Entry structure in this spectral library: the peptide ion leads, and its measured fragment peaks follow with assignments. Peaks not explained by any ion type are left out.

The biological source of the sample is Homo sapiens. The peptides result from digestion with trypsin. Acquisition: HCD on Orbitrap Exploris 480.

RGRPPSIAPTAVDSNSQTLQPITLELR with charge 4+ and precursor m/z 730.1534
BEGIN PEAKS
{175.119, 163} "y1"
{183.149, 195} "internal-PI-CO"
{187.144, 77} "internal-TL-CO"
{211.144, 152} "internal-PI"
{215.139, 75} "internal-TL"
{288.202, 83} "y2"
{421.262, 91} "y7²⁺"
{517.302, 71} "b10²⁺"
{536.281, 126} "b16³⁺"
{552.818, 266} "b11²⁺"
{602.352, 297} "b12²⁺"
{612.651, 90} "b18³⁺"
{631.379, 143} "y5"
{659.865, 520} "b13²⁺"
{694.378, 85} "b14-H2O²⁺"
{703.384, 167} "b14²⁺"
{744.462, 75} "y6"
{760.405, 250} "b15²⁺"
{794.918, 81} "b16-H2O²⁺"
{803.920, 191} "b16²⁺"
{841.514, 999} "y7"
{867.948, 165} "b17²⁺"
{909.467, 187} "b18-H2O²⁺"
{918.473, 97} "b18²⁺"
{952.545, 107} "y8-NH3"
{969.578, 289} "y8"
{1039.051, 100} "b20²⁺"
{1082.657, 143} "y9"
{1183.705, 110} "y10"
END PEAKS
Certainty: confident, 99%